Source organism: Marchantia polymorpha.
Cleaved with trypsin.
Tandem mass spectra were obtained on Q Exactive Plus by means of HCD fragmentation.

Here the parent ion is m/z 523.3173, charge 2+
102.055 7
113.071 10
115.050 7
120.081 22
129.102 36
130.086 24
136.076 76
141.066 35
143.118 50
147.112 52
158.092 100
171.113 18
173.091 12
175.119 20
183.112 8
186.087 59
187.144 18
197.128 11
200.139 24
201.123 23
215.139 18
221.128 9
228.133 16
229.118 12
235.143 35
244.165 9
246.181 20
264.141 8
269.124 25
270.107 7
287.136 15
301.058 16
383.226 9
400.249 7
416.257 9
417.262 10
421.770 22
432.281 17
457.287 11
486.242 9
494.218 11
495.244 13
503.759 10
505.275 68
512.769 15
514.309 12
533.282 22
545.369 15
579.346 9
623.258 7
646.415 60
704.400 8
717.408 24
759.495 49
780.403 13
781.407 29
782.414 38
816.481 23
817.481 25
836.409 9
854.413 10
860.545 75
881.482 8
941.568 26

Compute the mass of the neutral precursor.
Take the m/z, subtract 1.00728, multiply what remains by 2, and you get 1044.620 Da.

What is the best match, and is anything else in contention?
NATLTLSVVK [confident]

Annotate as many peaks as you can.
{"158.09": "a2", "860.55": "y8", "646.42": "y6", "186.09": "b2", "147.11": "y1", "759.50": "y7", "129.10": "y1-18", "269.12": "b3-18", "130.09": "y1-17", "421.77": "y8-18(2+)", "246.18": "y2", "432.28": "y4", "287.14": "b3", "545.37": "y5", "514.31": "prec-18(2+)", "457.29": "y9-18(2+)", "270.11": "b3-17"}

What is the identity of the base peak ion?
The m/z 158.092 peak is a2, meaning the first 2 residues (NA), charge 1+, minus CO.